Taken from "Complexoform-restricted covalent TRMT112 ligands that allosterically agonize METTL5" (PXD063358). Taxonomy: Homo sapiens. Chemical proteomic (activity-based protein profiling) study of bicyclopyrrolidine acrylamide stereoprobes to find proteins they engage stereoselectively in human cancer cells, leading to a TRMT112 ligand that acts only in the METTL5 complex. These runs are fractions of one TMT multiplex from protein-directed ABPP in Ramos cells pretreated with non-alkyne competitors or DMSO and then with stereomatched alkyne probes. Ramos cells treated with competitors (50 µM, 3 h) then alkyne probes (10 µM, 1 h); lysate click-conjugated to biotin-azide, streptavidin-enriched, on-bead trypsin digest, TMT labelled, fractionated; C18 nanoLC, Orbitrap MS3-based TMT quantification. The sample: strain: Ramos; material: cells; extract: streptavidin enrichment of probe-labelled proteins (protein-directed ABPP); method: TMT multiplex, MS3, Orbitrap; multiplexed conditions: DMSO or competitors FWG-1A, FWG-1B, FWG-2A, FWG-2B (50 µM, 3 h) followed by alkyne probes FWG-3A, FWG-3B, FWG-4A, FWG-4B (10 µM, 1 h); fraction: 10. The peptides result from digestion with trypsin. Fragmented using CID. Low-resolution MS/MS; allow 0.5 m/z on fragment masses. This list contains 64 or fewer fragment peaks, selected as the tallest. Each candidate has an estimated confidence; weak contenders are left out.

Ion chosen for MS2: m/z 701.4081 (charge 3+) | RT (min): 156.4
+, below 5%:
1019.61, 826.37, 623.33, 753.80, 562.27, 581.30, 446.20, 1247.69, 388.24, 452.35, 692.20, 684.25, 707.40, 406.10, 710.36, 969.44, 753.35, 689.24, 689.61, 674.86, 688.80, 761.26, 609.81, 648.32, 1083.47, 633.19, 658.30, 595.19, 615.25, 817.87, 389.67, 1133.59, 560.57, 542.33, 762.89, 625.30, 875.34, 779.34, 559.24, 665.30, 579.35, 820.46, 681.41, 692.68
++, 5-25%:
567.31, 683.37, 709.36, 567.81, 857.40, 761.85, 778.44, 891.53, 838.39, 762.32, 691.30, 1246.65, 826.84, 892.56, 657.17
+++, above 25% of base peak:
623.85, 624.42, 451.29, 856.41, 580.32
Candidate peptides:
* [TMTpro]-AALFALQNLFEEK[TMTpro] | secure, 99%
PTMs: a TMTpro tag on the N-terminus and a TMTpro tag on K13
Calculated monoisotopic mass: 2101.2069 Da
Mass error: -2.1 ppm
Share of listed intensity explained: 63%
Protein match: Methionine synthase (MTR, Q99707)
Measured neutral mass: 2101.202 Da
Peak identities: 446.20 [b6++], 451.29 [y1], 452.35 [y1 M+1], 567.31 [b8++], 580.32 [y2], 581.30 [y2 M+1], 623.85 [b9++], 707.40 [b4], 709.36 [y3], 710.36 [y3 M+1], 761.85 [b11++], 778.44 [b5], 779.34 [b5 M+1], 826.37 [b12++], 838.39 [y4-H2O], 856.41 [y4], 857.40 [y4 M+1], 891.53 [b6], 892.56 [b6 M+1], 969.44 [y5], 1019.61 [b7], 1083.47 [y6], 1133.59 [b8], 1246.65 [b9], 1247.69 [b9 M+1]